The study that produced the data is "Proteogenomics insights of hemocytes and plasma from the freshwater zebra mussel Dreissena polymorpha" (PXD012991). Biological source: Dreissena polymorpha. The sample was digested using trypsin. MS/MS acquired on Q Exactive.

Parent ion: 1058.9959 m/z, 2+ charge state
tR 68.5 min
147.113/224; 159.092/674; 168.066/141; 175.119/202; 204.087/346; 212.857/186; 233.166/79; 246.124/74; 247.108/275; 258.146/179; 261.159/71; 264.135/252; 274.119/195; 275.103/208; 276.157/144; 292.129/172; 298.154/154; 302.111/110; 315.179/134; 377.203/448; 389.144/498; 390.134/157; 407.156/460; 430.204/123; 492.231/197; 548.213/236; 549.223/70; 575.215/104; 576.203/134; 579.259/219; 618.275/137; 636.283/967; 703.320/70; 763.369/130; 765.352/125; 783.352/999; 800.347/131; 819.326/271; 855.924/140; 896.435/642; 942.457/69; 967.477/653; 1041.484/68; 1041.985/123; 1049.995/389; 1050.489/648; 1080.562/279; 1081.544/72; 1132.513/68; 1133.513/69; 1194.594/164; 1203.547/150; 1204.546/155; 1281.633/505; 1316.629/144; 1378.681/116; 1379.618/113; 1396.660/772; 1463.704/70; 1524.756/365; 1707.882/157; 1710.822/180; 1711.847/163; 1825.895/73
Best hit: QYDWKDSNLALFGSDTEK (prob. 99%)
Chemical formula: C94H137N23O33
Precursor error: +1.1 ppm
Bonds covered: 16 of 17
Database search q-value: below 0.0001
Order taken from the database: Q1-Y2
Peak annotations: y(1) = 147.113 | immonium W = 159.092 | LF-CO internal = 233.166 | y(2)-H2O = 258.146 | LF internal = 261.159 | a(2) = 264.135 | b(2)-H2O = 274.119 | b(2)-NH3 = 275.103 | y(2) = 276.157 | b(2) = 292.129 | DW internal = 302.111 | y(3) = 377.203 | b(3)-H2O = 389.144 | b(3)-NH3 = 390.134 | b(3) = 407.156 | y(4) = 492.231 | b(4)-NH3 = 576.203 | y(5) = 579.259 | y(6)-H2O = 618.275 | y(6) = 636.283 | b(5)-H2O = 703.320 | y(7) = 783.352 | b(6)-NH3 = 819.326 | y(15) 2+ = 855.924 | y(8) = 896.435 | y(9) = 967.477 | p-H2O 2+ = 1049.995 | p-NH3 2+ = 1050.489 | y(10) = 1080.562 | b(9)-H2O = 1132.513 | b(9)-H2O isotope = 1133.513 | y(11) = 1194.594 | b(10)-H2O = 1203.547 | b(10)-H2O isotope = 1204.546 | y(12) = 1281.633 | b(11)-H2O = 1316.629 | y(13)-NH3 = 1379.618 | y(13) = 1396.660 | b(12)-H2O = 1463.704 | y(14) = 1524.756 | y(15) = 1710.822